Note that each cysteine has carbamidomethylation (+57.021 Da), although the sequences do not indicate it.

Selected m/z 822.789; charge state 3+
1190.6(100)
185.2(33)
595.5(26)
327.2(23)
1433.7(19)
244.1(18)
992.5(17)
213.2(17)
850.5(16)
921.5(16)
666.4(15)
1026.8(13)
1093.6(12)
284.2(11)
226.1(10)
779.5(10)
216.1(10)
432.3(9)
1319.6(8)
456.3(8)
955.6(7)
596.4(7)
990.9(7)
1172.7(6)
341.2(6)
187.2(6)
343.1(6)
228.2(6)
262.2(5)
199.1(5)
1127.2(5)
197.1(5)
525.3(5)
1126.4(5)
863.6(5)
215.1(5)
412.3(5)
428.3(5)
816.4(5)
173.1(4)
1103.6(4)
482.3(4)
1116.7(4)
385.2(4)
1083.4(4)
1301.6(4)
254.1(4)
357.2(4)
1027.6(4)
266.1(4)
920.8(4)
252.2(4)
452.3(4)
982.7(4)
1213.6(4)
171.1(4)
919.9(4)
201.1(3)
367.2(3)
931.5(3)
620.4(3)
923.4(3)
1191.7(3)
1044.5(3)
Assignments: 187.2 a2; 197.1 b2-18; 215.1 b2; 254.1 y2; 284.2 b3-18; 367.2 y3; 482.3 y4; 779.5 y22-18^3 or y22-17^3; 863.6 y15^2; 919.9 y16^2; 923.4 y8; 955.6 y17^2; 1026.8 y19^2; 1083.4 y20^2; 1116.7 y10
Peptide candidates:
  LTSLAAALDENK[+8.0142]DGK[+8.0142]VNIDDLVK[+8.0142] (very strong)
Modifications: a heavy SILAC label on K12, a heavy SILAC label on K15 and a heavy SILAC label on K23
Elemental formula: C87[13C]18H180N22[15N]6O38
Theoretical neutral mass: 2465.3439 Da
Explained intensity: 15%
Cleavages seen: 11 of 22
Protein match: Mitochondrial proton/calcium exchanger protein (LETM1, O95202)
Taxon: Homo sapiens
Neutral mass: 2465.345 Da
Residues whose order the peaks leave open: L1-T2, D9-D13, G14-K15, V16-D19, V22-K23

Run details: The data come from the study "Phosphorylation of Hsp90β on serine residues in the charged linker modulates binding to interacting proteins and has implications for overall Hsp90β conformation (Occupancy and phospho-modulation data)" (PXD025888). Organism(s): Homo sapiens. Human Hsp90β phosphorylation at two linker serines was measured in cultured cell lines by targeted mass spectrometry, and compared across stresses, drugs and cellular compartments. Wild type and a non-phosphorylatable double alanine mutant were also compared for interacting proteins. Hsp90β immunopurified, SDS-PAGE, trypsin/LysC digestion, SILAC heavy reference mixed 1:1; or miST digestion with TiO2 phosphopeptide enrichment. Orbitrap Fusion, nanoLC C18, PRM or DDA. The peptides were measured on Orbitrap Fusion. Fragment masses are of low resolution, good to about 0.5 m/z.